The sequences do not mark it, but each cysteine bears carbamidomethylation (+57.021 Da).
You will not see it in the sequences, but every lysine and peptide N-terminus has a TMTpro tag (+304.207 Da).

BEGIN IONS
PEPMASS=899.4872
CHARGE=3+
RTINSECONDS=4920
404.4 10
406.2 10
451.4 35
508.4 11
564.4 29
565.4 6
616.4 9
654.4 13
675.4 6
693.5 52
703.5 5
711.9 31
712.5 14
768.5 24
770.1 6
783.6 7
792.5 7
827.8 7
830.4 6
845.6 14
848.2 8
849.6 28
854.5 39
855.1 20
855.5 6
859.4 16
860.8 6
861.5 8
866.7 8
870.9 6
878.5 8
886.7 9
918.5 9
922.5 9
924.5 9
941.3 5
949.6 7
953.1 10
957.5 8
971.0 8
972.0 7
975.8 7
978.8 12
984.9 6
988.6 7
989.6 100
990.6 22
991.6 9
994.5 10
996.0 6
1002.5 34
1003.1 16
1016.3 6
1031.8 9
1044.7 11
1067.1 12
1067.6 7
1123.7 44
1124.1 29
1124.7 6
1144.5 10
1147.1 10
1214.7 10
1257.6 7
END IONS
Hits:
#1 TPLSSAQPQGSCSLEGVEIK (almost certain, 99%)
Calculated mass: 2695.4348 Da; Intensity explained: 54%; Bonds covered: 11 of 19; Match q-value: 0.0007; Observed mass: 2695.440 Da; Specificity: one end was not made by the enzyme
Assigned peaks: 451.4 y1, 564.4 y2, 693.5 y3, 792.5 y4, 849.6 y5, 854.5 y13²⁺, 918.5 y14²⁺, 406.2 b1, 616.4 b3, 703.5 b4, 861.5 b6, 989.6 b7, 1214.7 b9, 924.5 b15²⁺, 953.1 b16²⁺, 1002.5 b17²⁺, 1067.1 b18²⁺, 1123.7 b19²⁺, 845.6 y13-H2O²⁺, 988.6 y16-H2O²⁺, 565.4 y2 13C, 990.6 b7 13C

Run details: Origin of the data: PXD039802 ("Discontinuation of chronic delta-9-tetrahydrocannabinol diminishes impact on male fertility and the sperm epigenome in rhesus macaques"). The material is from Macaca mulatta. Experimental condition: run type: fraction series; material: seminal fluid; mixed conditions: pre-THC, moderate THC, heavy THC and post-discontinuation samples plus pooled reference. Protein digestion was performed with trypsin. Instrument used: Orbitrap Fusion. The fragment scans are low resolution (about ±0.5 m/z).